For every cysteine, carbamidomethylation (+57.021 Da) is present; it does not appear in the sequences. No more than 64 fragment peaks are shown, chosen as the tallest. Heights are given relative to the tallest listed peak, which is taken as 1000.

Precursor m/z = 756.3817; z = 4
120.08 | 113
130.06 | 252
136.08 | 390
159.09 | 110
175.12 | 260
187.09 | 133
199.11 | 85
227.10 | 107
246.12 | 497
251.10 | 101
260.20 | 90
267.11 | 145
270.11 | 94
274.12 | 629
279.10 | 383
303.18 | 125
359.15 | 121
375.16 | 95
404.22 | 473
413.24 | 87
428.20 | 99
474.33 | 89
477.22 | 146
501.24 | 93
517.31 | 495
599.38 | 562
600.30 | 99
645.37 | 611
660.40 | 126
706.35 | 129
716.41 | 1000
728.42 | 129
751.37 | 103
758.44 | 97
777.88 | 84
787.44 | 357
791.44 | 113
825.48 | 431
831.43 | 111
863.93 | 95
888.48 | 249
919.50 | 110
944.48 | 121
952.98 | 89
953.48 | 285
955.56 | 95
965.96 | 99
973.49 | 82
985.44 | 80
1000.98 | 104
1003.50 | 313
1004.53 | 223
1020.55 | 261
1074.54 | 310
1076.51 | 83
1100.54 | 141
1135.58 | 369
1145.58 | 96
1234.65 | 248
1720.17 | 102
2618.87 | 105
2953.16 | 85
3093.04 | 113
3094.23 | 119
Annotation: {"716.41": "y6", "645.37": "y5", "517.31": "y4", "404.22": "y3", "136.08": "immonium Y", "787.44": "y7", "1003.50": "y9", "1074.54": "y10", "175.12": "y1", "888.48": "y8", "303.18": "y2", "359.15": "internal TAAD", "159.09": "immonium W", "751.37": "y14-H2O++", "965.96": "b17-H2O++", "1145.58": "y11", "375.16": "internal SWT"}
Rank 1: DGKDYIALNEDLRSWTAADTAAQITQR, 0.90
PTMs: none
Molecular formula: C129H204N38O46
Order not shown by the fragments: D1-T16

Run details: The sample comes from Homo sapiens. Spectra were acquired by HCD fragmentation.